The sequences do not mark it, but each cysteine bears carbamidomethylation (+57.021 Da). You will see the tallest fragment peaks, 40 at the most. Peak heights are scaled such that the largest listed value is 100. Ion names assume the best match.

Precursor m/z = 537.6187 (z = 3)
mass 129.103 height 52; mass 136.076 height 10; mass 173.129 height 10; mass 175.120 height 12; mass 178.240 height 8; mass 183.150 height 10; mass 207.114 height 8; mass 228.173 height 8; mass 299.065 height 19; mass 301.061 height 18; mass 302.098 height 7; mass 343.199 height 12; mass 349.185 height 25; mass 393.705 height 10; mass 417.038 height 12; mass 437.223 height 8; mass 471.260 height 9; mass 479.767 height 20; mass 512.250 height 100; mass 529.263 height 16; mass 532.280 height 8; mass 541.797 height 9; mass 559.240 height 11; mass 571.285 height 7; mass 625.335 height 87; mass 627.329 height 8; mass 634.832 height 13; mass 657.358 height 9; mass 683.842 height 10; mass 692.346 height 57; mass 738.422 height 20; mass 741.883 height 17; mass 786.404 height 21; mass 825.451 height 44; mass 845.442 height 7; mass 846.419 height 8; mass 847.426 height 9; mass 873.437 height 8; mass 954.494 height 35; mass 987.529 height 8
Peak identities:
175.120,y_1
349.185,y_3
512.250,y_4
625.335,y_5
738.422,y_6
825.451,y_7
954.494,y_8
541.797,y_9 2+
634.832,y_11 2+
692.346,y_12 2+
741.883,y_13 2+
228.173,b_2
343.199,b_3
529.263,b_5
657.358,b_6
786.404,b_7
393.705,b_7 2+
873.437,b_8
437.223,b_8 2+
845.442,a_8
302.098,internal N[Deamidated]GE
136.076,Y immonium
Top candidate: KVN[Deamidated]GEKESIIYSSR
P(correct): 0.99
Modifications: deamidation on N3 | Precursor error: +1.9 ppm | Intensity explained: 70% | Cleavages seen: 11 of 13 | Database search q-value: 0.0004 | Measured neutral mass: 1609.834 Da

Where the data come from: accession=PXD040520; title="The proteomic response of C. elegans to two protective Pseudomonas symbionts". Organism of origin: Caenorhabditis elegans. Experimental condition: material: whole body; genotype: wild type; treatment: Pseudomonas lurida MYb11; time: 12 h post L4 (young adult); medium: peptone-free medium plates. The protein sample was treated with trypsin for digestion. The fragmentation method was HCD, and the measurements were made on Orbitrap Fusion Lumos.